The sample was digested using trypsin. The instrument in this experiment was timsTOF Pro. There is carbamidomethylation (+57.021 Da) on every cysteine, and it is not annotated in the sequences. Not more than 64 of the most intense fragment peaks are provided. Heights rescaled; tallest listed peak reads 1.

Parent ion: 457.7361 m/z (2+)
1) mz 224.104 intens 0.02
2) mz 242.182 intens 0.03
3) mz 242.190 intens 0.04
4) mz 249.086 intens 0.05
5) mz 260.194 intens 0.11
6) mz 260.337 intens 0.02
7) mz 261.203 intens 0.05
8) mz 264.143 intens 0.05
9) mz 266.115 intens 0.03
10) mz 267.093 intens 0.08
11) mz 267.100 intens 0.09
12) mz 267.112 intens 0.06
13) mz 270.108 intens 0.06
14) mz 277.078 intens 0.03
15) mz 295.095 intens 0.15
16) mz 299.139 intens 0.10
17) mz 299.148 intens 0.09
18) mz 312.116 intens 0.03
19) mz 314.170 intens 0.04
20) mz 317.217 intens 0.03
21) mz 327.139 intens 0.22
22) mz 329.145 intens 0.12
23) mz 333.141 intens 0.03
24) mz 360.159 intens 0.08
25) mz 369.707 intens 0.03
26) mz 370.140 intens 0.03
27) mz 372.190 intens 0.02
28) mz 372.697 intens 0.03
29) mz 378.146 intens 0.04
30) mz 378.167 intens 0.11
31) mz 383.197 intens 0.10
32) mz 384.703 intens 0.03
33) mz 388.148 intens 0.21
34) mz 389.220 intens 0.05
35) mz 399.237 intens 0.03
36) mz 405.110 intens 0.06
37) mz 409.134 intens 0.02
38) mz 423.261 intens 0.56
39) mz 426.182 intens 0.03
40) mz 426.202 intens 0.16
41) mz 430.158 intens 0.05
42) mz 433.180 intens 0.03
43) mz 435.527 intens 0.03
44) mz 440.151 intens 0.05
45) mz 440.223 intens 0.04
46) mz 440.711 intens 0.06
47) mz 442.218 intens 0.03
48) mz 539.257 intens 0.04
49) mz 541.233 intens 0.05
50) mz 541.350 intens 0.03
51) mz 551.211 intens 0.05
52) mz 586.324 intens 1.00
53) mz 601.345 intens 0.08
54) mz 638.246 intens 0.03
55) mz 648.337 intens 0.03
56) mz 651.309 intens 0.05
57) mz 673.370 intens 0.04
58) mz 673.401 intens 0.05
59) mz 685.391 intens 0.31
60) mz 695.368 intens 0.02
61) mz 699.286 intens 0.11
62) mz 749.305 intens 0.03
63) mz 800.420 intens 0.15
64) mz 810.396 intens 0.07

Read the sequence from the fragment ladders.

The uncharged mass of the precursor at m/z 457.7361 (2+) is 913.458 Da.

The y-ion series, read from the C-terminus, with a start of 19.018 (water plus a proton):
y2 260.194: +241.176 = possibly K + L/I
y3 423.261: +163.067 = Y
y4 586.324: +163.063 = Y
y5 685.391: +99.067 = V
y6 800.420: +115.029 = D
From the final y ion to the whole peptide (MH+): 114.04 = N

That gives NDVYY<gap 241.176>; these steps do not settle the rest.

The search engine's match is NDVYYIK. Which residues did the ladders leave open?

IK weighs 241.179, for the gap of 241.176.
The peptide's calculated mass is 913.455 Da.

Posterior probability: 0.99
Peak labels:
mz,ion
586.324,y4
423.261,y3
685.391,y5
426.202,int VYY
800.420,y6
329.145,b3
378.167,int DVY
260.194,y2
541.233,int DVYY
638.246,b5-NH3
312.116,b3-NH3